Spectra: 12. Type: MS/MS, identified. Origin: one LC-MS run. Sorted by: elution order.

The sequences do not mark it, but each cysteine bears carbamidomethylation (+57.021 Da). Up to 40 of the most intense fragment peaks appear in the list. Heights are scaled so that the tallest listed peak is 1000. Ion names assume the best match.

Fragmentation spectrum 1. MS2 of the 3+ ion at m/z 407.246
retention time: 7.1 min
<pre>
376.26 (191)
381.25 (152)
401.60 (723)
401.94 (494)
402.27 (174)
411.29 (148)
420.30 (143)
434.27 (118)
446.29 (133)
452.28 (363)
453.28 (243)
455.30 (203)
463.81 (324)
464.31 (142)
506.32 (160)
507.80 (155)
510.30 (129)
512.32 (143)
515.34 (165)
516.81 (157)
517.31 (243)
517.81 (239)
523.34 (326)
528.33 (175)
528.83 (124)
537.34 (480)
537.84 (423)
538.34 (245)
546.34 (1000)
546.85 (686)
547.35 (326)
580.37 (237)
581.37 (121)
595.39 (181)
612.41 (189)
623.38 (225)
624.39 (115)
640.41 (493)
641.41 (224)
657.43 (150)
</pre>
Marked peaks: 381.25 y3, 452.28 y4, 580.37 y5, 546.34 y9++, 640.41 b5, 420.30 b7++, 463.81 b8++, 537.34 b9++, 411.29 y7++ or b7-H2O++, 401.60 prec-H2O+++, 581.37 y5 13C, 641.41 b5 13C
Peptide call: KNRQIKASFK (prob. 99%)
Modified residues: none; Protein's organism: Homo sapiens; Precursor neutral mass: 1218.716 Da

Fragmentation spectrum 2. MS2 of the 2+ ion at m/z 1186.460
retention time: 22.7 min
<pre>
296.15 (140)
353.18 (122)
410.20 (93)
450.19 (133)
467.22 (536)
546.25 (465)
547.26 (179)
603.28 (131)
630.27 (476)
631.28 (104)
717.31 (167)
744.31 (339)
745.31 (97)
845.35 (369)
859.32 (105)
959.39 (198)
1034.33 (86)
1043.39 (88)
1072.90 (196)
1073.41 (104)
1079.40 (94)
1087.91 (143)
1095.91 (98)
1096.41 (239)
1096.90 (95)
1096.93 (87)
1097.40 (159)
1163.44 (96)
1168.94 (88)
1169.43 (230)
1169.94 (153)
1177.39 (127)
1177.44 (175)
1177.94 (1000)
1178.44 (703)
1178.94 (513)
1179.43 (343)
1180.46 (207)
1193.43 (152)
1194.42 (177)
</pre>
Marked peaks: 296.15 y2, 353.18 y3, 410.20 y4, 467.22 y5, 630.27 y6, 744.31 y7, 859.32 y8, 1079.40 y10, 1193.43 y12, 546.25 b7, 603.28 b8, 717.31 b9, 845.35 b10, 959.39 b12, 450.19 y5-NH3, 1177.94 prec-H2O++, 1178.44 prec-NH3++, 547.26 b7 13C, 631.28 y6 13C, 745.31 y7 13C
Peptide call: GGGGPGYGNQGGGYGGGYDNYGGGNY (prob. 99%)
Modified residues: none; Protein's organism: Homo sapiens; Precursor neutral mass: 2370.905 Da

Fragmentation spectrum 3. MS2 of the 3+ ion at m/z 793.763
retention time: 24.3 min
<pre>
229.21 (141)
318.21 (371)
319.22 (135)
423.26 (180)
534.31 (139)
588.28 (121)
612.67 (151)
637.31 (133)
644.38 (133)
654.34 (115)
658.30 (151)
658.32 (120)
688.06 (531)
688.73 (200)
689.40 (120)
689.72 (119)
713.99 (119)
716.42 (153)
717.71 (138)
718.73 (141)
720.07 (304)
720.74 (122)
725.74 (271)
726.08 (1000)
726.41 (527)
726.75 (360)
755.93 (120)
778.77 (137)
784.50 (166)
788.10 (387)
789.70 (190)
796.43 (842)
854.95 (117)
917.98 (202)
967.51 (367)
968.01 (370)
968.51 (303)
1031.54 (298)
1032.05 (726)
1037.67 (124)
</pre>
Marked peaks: 318.21 y2, 534.31 y9++, 423.26 y11+++, 720.07 y13++, 755.93 y21+++, 917.98 b19++, 612.67 b19+++, 967.51 b20++, 1032.05 b21++, 688.06 b21+++, 726.41 y6-H2O, 716.42 b15-H2O++, 725.74 b15++ or b22+++, 784.50 y14++ or a9, 788.10 prec-H2O+++
Peptide call: GGLTGLNKAETAAKHGEAQVKIW (prob. 90%)
Modified residues: none; Precursor neutral mass: 2378.267 Da

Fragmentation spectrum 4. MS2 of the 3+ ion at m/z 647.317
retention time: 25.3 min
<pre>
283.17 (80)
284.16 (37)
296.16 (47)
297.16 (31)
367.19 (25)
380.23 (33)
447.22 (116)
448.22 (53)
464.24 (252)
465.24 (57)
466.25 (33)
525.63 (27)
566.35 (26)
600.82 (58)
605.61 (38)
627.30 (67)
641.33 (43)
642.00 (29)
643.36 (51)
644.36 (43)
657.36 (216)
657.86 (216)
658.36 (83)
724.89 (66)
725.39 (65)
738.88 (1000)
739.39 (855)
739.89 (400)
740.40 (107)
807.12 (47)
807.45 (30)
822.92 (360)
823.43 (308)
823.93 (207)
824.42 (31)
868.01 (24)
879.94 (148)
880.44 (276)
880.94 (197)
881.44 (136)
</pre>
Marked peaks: 296.16 y2, 367.19 y3, 464.24 y4, 627.30 y5, 643.36 b5, 600.82 b11++, 657.36 b12++, 738.88 b13++, 822.92 b15++, 880.44 b16++, 447.22 y4-NH3, 465.24 y4 13C
Peptide call: CRGRLDSGQLGLYPANY (prob. 90%)
Modified residues: only the fixed ones; Protein's organism: Homo sapiens; Precursor neutral mass: 1938.929 Da

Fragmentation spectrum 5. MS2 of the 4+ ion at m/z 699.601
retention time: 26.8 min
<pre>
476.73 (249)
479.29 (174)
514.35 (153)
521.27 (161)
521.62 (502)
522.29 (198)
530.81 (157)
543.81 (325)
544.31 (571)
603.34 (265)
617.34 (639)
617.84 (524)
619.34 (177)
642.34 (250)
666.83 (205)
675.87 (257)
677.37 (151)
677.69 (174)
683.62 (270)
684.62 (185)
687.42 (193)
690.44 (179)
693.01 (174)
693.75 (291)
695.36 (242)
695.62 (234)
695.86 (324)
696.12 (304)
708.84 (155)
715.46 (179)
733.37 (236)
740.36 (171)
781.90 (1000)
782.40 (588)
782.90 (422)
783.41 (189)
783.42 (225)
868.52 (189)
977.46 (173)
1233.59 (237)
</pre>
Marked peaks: 675.87 y12++, 733.37 y13++, 781.90 y14++, 521.62 y14+++, 977.46 y17++, 642.34 b5, 479.29 b8++, 543.81 b9++, 1233.59 b10, 617.34 b10++
Peptide call: KLRFPAEDEFPDLSAHNNHM[Oxidation]AKVL (prob. 90%)
Modified residues: oxidation on M20; Protein's organism: Homo sapiens; Precursor neutral mass: 2794.375 Da

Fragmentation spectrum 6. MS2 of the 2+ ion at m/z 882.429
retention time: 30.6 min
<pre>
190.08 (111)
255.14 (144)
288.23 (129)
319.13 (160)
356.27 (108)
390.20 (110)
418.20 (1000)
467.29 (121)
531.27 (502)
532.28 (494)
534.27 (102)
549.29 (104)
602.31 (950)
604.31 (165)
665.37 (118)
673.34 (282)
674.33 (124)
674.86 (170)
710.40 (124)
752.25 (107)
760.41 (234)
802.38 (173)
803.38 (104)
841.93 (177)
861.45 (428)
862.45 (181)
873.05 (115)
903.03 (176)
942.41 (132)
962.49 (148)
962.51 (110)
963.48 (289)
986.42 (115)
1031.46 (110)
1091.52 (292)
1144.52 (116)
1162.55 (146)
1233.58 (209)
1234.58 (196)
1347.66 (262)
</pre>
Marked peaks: 288.23 y2, 760.41 y6, 861.45 y7, 962.49 y8, 1162.55 y10, 1233.58 y11, 190.08 b1, 319.13 b2, 418.20 b3, 531.27 b4, 602.31 b5, 802.38 b7, 1347.66 b12, 1144.52 y10-H2O, 986.42 b9-H2O, 390.20 a3, 673.34 b6 or y5, 1091.52 y9 or b10, 803.38 b7 13C, 862.45 y7 13C, 1234.58 y11 13C
Peptide call: [Acetyl]-M[Oxidation]EVLAAETTSQQERL (prob. 99%)
Modified residues: acetylation on the N-terminus and oxidation on M1; Protein's organism: Homo sapiens; Precursor neutral mass: 1762.843 Da

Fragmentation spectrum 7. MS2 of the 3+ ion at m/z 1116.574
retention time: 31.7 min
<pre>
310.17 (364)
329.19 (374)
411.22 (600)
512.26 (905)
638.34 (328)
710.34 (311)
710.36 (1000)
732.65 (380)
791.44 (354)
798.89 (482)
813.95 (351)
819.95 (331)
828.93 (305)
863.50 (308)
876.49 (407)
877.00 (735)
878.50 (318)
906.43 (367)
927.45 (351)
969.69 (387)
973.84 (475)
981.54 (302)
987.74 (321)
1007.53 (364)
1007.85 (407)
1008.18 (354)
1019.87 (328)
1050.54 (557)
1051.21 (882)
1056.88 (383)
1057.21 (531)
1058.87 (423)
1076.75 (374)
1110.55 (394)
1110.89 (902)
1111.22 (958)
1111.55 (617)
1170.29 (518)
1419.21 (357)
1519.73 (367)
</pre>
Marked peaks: 310.17 y2, 411.22 y3, 512.26 y4, 710.36 y6, 791.44 b15++, 819.95 b16++, 876.49 b17++, 981.54 b19++, 1419.21 b27++, 1519.73 b29++, 1110.89 prec-H2O+++
Peptide call: QSQKGVQGIIVVNTEGIPIKSTMDNPTTTQY (prob. 90%)
Modified residues: none; Protein's organism: Homo sapiens; Precursor neutral mass: 3346.700 Da

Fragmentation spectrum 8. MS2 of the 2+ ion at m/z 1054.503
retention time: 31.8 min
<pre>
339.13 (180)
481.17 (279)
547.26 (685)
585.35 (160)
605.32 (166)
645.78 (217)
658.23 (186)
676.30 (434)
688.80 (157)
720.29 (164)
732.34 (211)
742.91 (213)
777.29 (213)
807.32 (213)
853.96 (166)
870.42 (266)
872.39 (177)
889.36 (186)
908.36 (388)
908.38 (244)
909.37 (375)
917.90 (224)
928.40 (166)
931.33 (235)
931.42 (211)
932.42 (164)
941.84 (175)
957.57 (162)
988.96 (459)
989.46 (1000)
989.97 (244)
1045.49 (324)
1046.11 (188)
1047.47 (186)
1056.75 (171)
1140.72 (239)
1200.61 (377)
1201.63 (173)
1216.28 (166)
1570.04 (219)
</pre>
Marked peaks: 1200.61 y11, 547.26 b6, 676.30 b7, 807.32 b8, 908.36 b9, 989.46 b19++, 658.23 b7-H2O, 1045.49 prec-H2O++, 1201.63 y11 13C
Peptide call: SSDSGIEMTPAESTEVNKIL (prob. 90%)
Modified residues: none; Protein's organism: Homo sapiens; Precursor neutral mass: 2106.991 Da

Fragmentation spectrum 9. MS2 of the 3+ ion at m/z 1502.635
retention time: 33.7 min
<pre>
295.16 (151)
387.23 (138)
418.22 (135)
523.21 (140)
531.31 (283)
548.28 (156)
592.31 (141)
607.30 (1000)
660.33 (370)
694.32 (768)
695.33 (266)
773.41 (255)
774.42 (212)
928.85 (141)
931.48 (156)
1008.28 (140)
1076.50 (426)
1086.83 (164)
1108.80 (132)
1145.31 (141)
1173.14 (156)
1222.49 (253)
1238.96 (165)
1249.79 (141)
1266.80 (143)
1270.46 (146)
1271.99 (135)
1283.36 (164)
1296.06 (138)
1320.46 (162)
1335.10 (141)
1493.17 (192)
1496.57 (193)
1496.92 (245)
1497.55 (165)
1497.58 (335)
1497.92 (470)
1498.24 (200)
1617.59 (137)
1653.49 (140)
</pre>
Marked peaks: 295.16 y2, 607.30 y5, 694.32 y6, 1271.99 y22++, 418.22 b4, 531.31 b5, 660.33 b6, 773.41 b7, 387.23 b7++, 1076.50 b10, 1497.92 b27++, 1496.92 prec-H2O+++, 695.33 y6 13C
Peptide call: TQSTIEISSEPTPMDEMSTPRDVMSDETNNEETESPSQEF (prob. 90%)
Modified residues: none; Protein's organism: Homo sapiens; Precursor neutral mass: 4504.883 Da

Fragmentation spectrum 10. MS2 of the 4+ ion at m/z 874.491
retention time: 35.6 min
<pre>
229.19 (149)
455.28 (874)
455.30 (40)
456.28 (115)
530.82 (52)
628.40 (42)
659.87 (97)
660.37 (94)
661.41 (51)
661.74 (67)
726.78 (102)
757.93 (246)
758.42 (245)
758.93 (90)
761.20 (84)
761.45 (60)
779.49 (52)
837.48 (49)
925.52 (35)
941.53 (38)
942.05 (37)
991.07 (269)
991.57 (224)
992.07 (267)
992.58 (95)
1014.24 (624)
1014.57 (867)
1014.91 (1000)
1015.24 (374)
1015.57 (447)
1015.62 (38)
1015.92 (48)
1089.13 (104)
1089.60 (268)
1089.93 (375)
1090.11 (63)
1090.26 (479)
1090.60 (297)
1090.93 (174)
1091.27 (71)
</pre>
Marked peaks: 229.19 y2, 455.28 y4, 659.87 y13++, 757.93 y15++, 941.53 b17++, 991.07 b18++, 1089.13 b20++, 726.78 b20+++, 925.52 b26+++, 1014.57 b29+++
Peptide call: KNQVPIVPVPLKDQDPLVPVPAKDQGPAVPEPL (prob. 90%)
Modified residues: none; Protein's organism: Homo sapiens; Precursor neutral mass: 3493.935 Da

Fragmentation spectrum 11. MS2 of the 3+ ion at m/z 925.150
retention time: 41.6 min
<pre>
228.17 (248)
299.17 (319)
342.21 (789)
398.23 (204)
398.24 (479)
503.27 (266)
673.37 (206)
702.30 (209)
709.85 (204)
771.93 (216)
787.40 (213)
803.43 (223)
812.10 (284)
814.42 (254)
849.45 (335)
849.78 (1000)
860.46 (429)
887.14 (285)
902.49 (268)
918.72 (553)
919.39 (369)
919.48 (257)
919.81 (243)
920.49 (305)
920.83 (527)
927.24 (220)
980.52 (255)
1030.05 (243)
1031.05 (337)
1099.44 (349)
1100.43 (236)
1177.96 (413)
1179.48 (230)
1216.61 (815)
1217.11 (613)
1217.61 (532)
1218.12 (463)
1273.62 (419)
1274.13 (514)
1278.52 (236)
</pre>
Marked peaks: 980.52 y16++, 1030.05 y17++, 1216.61 y20++, 1274.13 y21++, 849.78 y21+++, 887.14 y22+++, 228.17 b2, 342.21 b3, 814.42 b7, 673.37 y5-H2O, 803.43 y13++ or y6-NH3, 919.39 prec-H2O+++
Peptide call: NLNPFEVLQIDPEVTDEEIKKRF (prob. 90%)
Modified residues: none; Protein's organism: Homo sapiens; Precursor neutral mass: 2772.428 Da

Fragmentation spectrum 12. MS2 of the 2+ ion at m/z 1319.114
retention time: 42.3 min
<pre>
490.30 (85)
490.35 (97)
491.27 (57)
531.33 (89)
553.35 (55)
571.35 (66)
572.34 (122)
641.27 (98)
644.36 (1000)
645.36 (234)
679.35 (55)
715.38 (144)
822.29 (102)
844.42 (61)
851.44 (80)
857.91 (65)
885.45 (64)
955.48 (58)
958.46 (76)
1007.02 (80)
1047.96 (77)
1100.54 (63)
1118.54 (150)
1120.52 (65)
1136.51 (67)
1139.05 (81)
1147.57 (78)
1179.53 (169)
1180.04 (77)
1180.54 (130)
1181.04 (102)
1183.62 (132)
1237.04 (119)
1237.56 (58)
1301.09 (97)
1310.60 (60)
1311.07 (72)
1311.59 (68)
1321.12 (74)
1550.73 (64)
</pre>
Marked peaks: 490.35 y4, 644.36 y6, 715.38 y7, 844.42 y8, 958.46 y9, 1183.62 y22++, 571.35 b6, 955.48 b10, 1118.54 b11, 1179.53 b23++, 1237.04 b24++, 553.35 b6-H2O, 1100.54 b11-H2O, 645.36 y6 13C
Peptide call: ASLGKNPTDAYLDAMMNEAPGPINF (prob. 90%)
Modified residues: none; Protein's organism: Homo sapiens; Precursor neutral mass: 2636.213 Da

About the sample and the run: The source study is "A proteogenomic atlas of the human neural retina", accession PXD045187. Sample origin: Homo sapiens. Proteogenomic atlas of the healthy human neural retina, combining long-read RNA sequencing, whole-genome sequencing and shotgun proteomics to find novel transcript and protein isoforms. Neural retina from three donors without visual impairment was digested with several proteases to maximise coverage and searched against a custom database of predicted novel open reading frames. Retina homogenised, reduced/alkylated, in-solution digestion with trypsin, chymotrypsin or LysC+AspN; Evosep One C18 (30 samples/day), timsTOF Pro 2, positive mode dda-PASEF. The sample: material: neural retina; clinical group: healthy (no visual impairment). For digestion, chymotrypsin was used. MS instrument: timsTOF Pro 2. Expect fragment mass errors of up to 0.5 m/z.